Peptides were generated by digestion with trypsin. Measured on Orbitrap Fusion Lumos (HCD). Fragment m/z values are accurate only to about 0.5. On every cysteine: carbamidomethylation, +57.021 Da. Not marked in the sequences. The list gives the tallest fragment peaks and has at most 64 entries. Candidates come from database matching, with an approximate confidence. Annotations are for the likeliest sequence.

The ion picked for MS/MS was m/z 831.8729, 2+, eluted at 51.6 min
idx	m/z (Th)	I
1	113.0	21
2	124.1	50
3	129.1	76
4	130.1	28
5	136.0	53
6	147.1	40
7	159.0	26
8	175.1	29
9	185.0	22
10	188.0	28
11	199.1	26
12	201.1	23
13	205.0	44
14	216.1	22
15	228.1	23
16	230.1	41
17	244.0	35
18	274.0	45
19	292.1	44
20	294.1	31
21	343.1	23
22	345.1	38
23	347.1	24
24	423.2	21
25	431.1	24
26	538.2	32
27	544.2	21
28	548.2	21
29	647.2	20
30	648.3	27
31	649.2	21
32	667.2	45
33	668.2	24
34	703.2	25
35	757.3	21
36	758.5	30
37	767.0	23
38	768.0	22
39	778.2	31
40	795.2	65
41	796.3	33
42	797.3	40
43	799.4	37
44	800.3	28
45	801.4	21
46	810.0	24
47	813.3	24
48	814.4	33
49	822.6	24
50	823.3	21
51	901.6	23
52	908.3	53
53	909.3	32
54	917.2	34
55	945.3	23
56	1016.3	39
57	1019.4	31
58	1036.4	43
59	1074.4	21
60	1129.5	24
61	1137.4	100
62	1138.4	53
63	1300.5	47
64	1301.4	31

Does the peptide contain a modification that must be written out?
Yes. Modification list: oxidation on M2.

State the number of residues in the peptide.
Residue count: 14.

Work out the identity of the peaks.
129.1 → y1-H2O
136.0 → imm(Y)
147.1 → y1
205.0 → b2
274.0 → b3-H2O
292.1 → b3
294.1 → y2
345.1 → b4-H2O
423.2 → y3
538.2 → y4
667.2 → y5
668.2 → y5 iso1
795.2 → y6
796.3 → y6 iso1
908.3 → y7
909.3 → y7 iso1
1036.4 → y8
1137.4 → y9
1138.4 → y9 iso1
1300.5 → y10
1301.4 → y10 iso1

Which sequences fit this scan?
GM[Oxidation]SAYTQIQEDEFK
ID confidence: near certain, 99%

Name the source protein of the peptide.
isocitrate lyase (A0A913XJH8), residues 358 to 371.

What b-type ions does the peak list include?
b2 and b3.